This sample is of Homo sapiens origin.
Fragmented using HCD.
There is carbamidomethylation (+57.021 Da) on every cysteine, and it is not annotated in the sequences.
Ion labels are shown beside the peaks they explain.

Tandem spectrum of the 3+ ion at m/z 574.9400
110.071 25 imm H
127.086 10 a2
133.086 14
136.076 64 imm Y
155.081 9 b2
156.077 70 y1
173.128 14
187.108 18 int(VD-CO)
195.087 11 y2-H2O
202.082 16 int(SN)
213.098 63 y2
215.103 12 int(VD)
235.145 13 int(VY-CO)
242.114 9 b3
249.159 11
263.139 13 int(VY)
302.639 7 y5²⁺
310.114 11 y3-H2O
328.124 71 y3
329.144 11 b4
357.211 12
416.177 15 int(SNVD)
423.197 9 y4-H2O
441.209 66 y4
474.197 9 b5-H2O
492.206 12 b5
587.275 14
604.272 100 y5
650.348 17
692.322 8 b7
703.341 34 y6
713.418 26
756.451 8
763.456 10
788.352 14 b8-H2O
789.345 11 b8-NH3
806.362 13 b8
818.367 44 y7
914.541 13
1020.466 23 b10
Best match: GPSSYLSNVDVYLDGH, 0.90
Mods: none
Chemical formula: C76H111N19O27
Precursor mass error: +4.9 ppm
Protein: NAD kinase (NADK, O95544)
Location: 291-306
Order taken from the database: G1-P2, L6-S7